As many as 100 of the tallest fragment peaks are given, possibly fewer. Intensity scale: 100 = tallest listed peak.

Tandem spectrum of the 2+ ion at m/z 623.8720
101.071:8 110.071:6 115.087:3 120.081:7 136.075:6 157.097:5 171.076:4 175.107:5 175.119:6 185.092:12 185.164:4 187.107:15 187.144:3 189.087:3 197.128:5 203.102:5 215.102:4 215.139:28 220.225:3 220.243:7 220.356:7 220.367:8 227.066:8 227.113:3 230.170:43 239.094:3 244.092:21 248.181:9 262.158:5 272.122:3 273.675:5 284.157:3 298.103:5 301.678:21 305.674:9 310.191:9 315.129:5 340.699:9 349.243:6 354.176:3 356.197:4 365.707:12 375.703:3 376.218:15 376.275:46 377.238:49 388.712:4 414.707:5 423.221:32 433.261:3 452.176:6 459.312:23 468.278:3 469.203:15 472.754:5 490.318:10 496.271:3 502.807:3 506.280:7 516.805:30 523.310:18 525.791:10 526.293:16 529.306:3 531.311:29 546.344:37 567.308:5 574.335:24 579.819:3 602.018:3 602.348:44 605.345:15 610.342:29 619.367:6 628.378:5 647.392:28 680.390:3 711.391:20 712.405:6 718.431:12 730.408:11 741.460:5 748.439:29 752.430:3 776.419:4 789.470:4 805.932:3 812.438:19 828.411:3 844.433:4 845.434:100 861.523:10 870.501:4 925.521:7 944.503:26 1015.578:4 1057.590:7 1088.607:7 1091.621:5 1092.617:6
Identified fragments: 215.14 is y2, 529.31 is y5, 628.38 is y6, 741.46 is y7, 870.50 is y8, 377.24 is b1, 506.28 is b2, 619.37 is b3, 718.43 is b4, 789.47 is b5, 516.81 is b7²⁺, 197.13 is y2-H2O, 1015.58 is b7-NH3, 349.24 is a1, 120.08 is immonium F, 230.17 is intact tag
Assignment: [TMT6plex]-FELVASRPV
Probability correct: 0.90
Runners-up: none
Formula: C55[13C]4H96N13[15N]O15
Monoisotopic mass: 1245.7284 Da
Precursor mass error: +0.8 ppm
Share of listed intensity explained: 18%
Bonds covered: 6 of 8
Measured neutral mass: 1245.729 Da
Order not shown by the fragments: S6-R7, P8-V9

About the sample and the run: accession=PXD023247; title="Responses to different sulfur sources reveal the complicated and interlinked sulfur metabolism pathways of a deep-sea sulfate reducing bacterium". The origin of the sample is Oceanidesulfovibrio marinus. The sample: run type: fraction series; strain: CS1; material: cells. Proteins were proteolysed with trypsin. MS/MS on Q Exactive Plus, fragmentation by HCD.